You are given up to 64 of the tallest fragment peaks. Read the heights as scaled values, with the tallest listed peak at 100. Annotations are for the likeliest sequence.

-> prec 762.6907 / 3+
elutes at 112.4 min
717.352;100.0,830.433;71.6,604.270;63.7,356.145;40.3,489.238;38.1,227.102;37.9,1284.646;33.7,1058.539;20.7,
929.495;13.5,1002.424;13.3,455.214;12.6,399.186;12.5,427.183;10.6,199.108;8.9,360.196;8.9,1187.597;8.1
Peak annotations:
360.196,y3 +NAR
489.238,y4 +E
604.270,y5 +D
717.352,y6 +L
830.433,y7 +L
929.495,y8 +V
1058.539,y9 +E
1187.597,y10 +E
1284.646,y11 +P
1002.424,b9
427.183,b4-18
199.108,int EP-28
227.102,int EP
356.145,int EPE
455.214,int PEEV
Match: ETDVLDEAEPEEVLLDENAR
Estimated confidence: fairly high, 90%
Monoisotopic mass: 2285.0547 Da; Explained intensity: 97%; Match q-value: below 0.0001; Protein's organism: Chlamydomonas reinhardtii; Stretches of unproven order: E1-E9, N18-R20

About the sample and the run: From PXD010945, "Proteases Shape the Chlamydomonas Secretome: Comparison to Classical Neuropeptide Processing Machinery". Species: Chlamydomonas reinhardtii. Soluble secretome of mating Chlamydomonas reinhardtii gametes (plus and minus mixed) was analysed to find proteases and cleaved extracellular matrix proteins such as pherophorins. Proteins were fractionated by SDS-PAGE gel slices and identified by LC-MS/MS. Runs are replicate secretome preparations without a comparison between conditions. Recorded for this sample: material: soluble secretome of mating gametes; extract: SDS-PAGE gel slice, tryptic digest. Proteins were digested with trypsin. Measurements were performed with Orbitrap Fusion as the instrument.